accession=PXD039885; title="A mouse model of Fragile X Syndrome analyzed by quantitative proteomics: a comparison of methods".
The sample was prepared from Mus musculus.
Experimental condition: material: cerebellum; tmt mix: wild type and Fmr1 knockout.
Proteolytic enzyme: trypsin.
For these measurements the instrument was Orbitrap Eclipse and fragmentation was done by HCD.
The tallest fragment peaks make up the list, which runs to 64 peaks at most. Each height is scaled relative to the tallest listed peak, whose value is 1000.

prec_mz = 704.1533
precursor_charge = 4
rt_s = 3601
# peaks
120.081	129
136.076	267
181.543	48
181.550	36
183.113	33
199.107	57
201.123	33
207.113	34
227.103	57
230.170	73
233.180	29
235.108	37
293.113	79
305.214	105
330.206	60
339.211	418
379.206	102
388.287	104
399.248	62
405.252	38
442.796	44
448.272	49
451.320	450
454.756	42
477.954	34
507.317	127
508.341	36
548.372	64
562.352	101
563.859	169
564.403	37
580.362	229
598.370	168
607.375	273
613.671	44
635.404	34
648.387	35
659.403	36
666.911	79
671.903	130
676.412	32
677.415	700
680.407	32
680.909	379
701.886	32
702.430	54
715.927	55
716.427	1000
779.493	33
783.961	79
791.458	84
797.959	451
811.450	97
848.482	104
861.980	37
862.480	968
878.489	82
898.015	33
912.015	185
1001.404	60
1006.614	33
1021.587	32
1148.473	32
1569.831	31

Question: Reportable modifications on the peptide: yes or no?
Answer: Yes, it has a TMTpro tag on the N-terminus, a TMTpro tag on K2 and a TMTpro tag on K16.

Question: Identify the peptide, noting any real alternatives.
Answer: (+304.21)-FK(+304.21)EISFAYEVLSNPEK(+304.21) (99%)

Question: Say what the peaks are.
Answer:
451.320: y1
580.362: y2
677.415: y3
339.211: y3(2+)
791.458: y4
878.489: y5
442.796: b2(2+)
507.317: b3(2+)
563.859: b4(2+)
607.375: b5(2+)
680.909: b6(2+)
716.427: b7(2+)
797.959: b8(2+)
862.480: b9(2+)
912.015: b10(2+)
562.352: y2-H2O
659.403: y3-H2O
330.206: y3-H2O(2+)
598.370: b5-H2O(2+)
671.903: b6-H2O(2+)
183.113: internal-IS-H2O
199.107: internal-PE-CO
201.123: internal-IS
207.113: internal-SF-CO
227.103: internal-PE
235.108: internal-SF
293.113: internal-YE
120.081: immonium F
136.076: immonium Y
305.214: cleaved tag

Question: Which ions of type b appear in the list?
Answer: b2, b3, b4, b5, b6, b7, b8, b9 and b10.